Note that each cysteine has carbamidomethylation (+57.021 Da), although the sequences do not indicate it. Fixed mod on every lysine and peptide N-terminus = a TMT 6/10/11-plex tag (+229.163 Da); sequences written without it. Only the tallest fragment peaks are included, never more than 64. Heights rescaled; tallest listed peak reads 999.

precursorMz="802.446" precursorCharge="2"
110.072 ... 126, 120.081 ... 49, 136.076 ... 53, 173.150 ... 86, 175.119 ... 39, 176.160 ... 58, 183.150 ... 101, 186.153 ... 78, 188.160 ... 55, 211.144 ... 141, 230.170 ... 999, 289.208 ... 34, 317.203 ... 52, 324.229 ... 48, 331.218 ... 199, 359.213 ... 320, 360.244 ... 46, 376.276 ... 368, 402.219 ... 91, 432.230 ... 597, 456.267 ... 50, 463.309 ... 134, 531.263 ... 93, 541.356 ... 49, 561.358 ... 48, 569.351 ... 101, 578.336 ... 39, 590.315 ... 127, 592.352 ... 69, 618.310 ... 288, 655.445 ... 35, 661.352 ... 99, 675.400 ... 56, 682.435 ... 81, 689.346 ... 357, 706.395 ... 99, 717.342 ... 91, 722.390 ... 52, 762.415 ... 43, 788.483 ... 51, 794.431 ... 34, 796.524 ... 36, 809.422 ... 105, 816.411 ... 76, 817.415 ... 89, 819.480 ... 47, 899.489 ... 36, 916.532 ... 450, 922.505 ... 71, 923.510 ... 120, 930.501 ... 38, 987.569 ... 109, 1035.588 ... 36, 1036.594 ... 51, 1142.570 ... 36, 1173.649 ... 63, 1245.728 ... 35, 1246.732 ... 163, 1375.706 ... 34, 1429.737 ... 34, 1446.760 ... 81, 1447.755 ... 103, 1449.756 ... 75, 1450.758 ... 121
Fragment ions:
230.170 intact tag
376.276 y1
402.219 b2
531.263 b3
561.358 y3
675.400 y4
689.346 a4
717.342 b4
788.483 y5
816.411 b5
Peptide: GDEWVINGQK (confidence 90%)
Calculated mass: 1602.8772 Da
Intensity explained: 30%
Bond coverage: 7 of 9
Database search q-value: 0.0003
Protein match: Medium-chain specific acyl-CoA dehydrogenase, mitochondrial (Mcad, Q9VSA3)
Protein positions: 176-185
Species: Drosophila melanogaster
Observed mass: 1602.877 Da
Residues whose order the peaks leave open: G1-D2, G8-Q9

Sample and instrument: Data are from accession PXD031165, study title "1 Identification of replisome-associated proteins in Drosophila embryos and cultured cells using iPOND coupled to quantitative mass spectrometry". Species: Drosophila melanogaster. Sample conditions: extract: iPOND streptavidin pull-down of EdU-labelled nascent chromatin; multiplexed conditions: EdU pulse and thymidine chase replicates. Protease for the digest: trypsin. Frag. method: HCD.